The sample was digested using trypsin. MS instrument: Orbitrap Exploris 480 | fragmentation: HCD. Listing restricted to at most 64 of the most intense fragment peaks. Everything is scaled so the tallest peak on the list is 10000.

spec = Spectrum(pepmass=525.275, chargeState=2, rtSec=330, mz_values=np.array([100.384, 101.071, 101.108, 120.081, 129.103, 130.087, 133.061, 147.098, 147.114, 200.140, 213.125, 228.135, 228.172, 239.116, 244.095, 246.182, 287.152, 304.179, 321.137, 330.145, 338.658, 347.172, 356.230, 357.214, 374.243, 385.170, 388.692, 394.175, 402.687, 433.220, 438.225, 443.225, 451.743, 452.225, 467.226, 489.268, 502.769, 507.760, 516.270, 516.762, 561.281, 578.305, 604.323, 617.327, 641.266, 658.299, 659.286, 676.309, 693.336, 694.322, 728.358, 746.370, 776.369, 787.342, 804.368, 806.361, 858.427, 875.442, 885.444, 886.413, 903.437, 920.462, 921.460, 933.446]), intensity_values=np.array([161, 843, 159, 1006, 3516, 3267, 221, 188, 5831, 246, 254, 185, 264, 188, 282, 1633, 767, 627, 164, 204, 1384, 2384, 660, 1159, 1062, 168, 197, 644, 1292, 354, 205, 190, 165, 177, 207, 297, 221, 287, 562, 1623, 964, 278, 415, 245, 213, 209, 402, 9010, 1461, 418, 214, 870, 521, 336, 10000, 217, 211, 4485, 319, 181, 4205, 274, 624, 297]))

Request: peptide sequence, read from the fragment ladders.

The precursor's neutral mass is 1048.535 Da, given m/z 525.275 and charge 2+.

We read the y series from the C-terminus, starting from water plus a proton (19.018):
y1 147.114: +128.096 = K
y2 246.182: +99.068 = V
y3 374.243: +128.061 = Q
y4 489.268: +115.025 = D
y5 617.327: +128.059 = Q
y6 746.370: +129.043 = E
MH+ minus the last y ion: 303.17 = a gap, perhaps F + R

b series from the N-terminal end, starting value H+ (1.007):
b2 304.179: +303.172 = a gap, perhaps F + R
b3 433.220: +129.041 = E
b4 561.281: +128.061 = Q
b5 676.309: +115.028 = D
b6 804.368: +128.059 = Q
b7 903.437: +99.069 = V
The whole peptide (MH+ - H2O) lies 128.10 above the last b ion, matching K

Partial sequence: [303.172]EQDQVK.

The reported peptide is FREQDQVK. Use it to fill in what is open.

303.172 Da is FR, whose residues add up to 303.170.
Total: 1048.530 Da calculated, 1048.535 Da from the precursor.

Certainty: high, 99%
Interpreted peaks: [(101.071, "imm. Q"), (101.108, "imm. K"), (120.081, "imm. F"), (129.103, "y1-H2O"), (130.087, "y1-NH3"), (147.114, "y1"), (200.140, "QV-CO internal"), (228.135, "QV internal"), (228.172, "y2-H2O"), (244.095, "QD internal"), (246.182, "y2"), (287.152, "b2-NH3"), (304.179, "b2"), (330.145, "b5-NH3²⁺"), (338.658, "b5²⁺"), (356.230, "y3-H2O"), (357.214, "y3-NH3"), (374.243, "y3"), (394.175, "b6-NH3²⁺"), (402.687, "b6²⁺"), (433.220, "b3"), (443.225, "y7-NH3²⁺"), (451.743, "y7²⁺"), (452.225, "b7²⁺"), (489.268, "y4"), (516.270, "parent-H2O²⁺"), (516.762, "parent-NH3²⁺"), (561.281, "b4"), (617.327, "y5"), (658.299, "b5-H2O"), (659.286, "b5-NH3"), (676.309, "b5"), (728.358, "y6-H2O"), (746.370, "y6"), (776.369, "a6"), (787.342, "b6-NH3"), (804.368, "b6"), (875.442, "a7"), (885.444, "y7-NH3"), (886.413, "b7-NH3"), (903.437, "b7")]